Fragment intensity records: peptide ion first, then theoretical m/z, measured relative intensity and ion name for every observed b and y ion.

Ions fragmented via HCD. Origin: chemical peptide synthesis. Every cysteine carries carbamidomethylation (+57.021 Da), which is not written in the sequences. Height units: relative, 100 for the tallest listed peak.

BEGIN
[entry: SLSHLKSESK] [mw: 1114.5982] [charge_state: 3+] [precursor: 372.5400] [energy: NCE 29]
147.113: 32 (y1)
201.123: 25 (b2)
234.145: 50 (y2)
363.187: 5 (y3)
414.732: 43 (y7(2+))
450.219: 29 (y4)
458.248: 100 (y8(2+))
514.790: 22 (y9(2+))
578.314: 37 (y5)
691.398: 60 (y6)
END

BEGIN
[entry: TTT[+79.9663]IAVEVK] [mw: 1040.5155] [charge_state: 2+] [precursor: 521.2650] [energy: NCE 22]
147.113: 16 (y1)
203.103: 65 (b2)
246.181: 30 (y2)
375.224: 16 (y3)
384.117: 17 (b3)
470.741: 19 (y8(2+))
474.292: 23 (y4)
497.201: 7 (b4)
545.329: 100 (y5)
568.238: 9 (b5)
658.413: 31 (y6)
796.349: 5 (b7)
839.427: 70 (y7)
940.475: 5 (y8)
END

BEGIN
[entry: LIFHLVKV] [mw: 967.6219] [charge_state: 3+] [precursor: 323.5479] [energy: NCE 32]
118.086: 39 (y1)
227.175: 5 (b2)
246.181: 100 (y2)
298.200: 73 (y5(2+))
345.250: 31 (y3)
371.734: 23 (y6(2+))
428.276: 2 (y7(2+))
458.334: 32 (y4)
511.303: 36 (b4)
595.393: 36 (y5)
742.461: 12 (y6)
END

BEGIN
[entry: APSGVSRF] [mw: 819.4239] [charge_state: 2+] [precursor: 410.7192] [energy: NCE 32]
166.086: 3 (y1)
169.097: 9 (b2)
313.151: 1 (b4)
375.201: 24 (y7(2+))
409.219: 10 (y3)
508.288: 5 (y4)
565.309: 32 (y5)
652.341: 100 (y6)
749.394: 7 (y7)
END

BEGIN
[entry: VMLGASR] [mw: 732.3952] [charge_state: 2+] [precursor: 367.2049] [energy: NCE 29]
175.119: 14 (y1)
231.116: 15 (b2)
252.150: 1 (y5(2+))
262.151: 2 (y2)
333.188: 3 (y3)
390.210: 46 (y4)
503.294: 100 (y5)
634.334: 28 (y6)
END

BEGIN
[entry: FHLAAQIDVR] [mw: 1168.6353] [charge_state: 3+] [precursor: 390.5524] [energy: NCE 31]
175.119: 32 (y1)
251.653: 2 (y4(2+))
270.650: 2 (b5(2+))
274.187: 100 (y2)
285.135: 34 (b2)
334.679: 1 (b6(2+))
389.214: 53 (y3)
398.219: 33 (b3)
469.256: 30 (b4)
502.298: 24 (y4)
540.293: 28 (b5)
630.357: 3 (y5)
668.352: 8 (b6)
END

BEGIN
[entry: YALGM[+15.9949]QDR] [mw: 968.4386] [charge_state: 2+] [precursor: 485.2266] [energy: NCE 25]
175.119: 6 (y1)
235.108: 96 (b2)
283.124: 3 (y4(2+))
290.146: 3 (y2)
311.634: 2 (y5(2+))
348.192: 10 (b3)
368.176: 87 (y6(2+))
403.695: 14 (y7(2+))
405.213: 2 (b4)
418.204: 7 (y3)
552.249: 1 (b5)
565.240: 11 (y4)
622.261: 97 (y5)
735.345: 100 (y6)
795.334: 1 (b7)
806.383: 26 (y7)
END

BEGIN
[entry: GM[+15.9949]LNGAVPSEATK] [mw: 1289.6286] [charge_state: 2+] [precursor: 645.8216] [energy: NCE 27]
147.113: 2 (y1)
205.064: 47 (b2)
248.160: 2 (y2)
318.148: 11 (b3)
319.198: 4 (y3)
432.191: 3 (b4)
448.240: 1 (y4)
543.793: 2 (y11(2+))
560.250: 2 (b6)
632.325: 100 (y6)
659.318: 5 (b7)
731.393: 24 (y7)
802.430: 12 (y8)
859.452: 26 (y9)
973.495: 20 (y10)
1086.579: 12 (y11)
END

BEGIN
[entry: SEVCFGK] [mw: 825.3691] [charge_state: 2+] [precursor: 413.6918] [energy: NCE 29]
147.113: 8 (y1)
204.134: 23 (y2)
217.082: 58 (b2)
305.655: 4 (y5(2+))
351.203: 48 (y3)
511.233: 58 (y4)
610.302: 100 (y5)
739.344: 11 (y6)
END

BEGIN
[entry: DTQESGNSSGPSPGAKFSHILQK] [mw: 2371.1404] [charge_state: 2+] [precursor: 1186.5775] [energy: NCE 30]
147.113: 8 (y1)
217.082: 5 (b2)
275.171: 36 (y2)
345.140: 25 (b3)
388.255: 97 (y3)
474.183: 40 (b4)
501.340: 53 (y4)
561.215: 15 (b5)
618.237: 13 (b6)
638.398: 31 (y5)
725.430: 36 (y6)
732.279: 15 (b7)
733.909: 12 (y14(2+))
777.425: 10 (y15(2+))
819.312: 26 (b8)
820.941: 25 (y16(2+))
872.499: 40 (y7)
877.963: 21 (y17(2+))
936.411: 79 (b19(2+))
949.990: 87 (y19(2+))
992.953: 55 (b20(2+))
1000.594: 24 (y8)
1014.511: 42 (y20(2+))
1049.495: 82 (b21(2+))
1071.631: 8 (y9)
1078.540: 20 (y21(2+))
1113.525: 100 (b22(2+))
1129.064: 84 (y22(2+))
1225.705: 94 (y11)
1466.811: 23 (y14)
END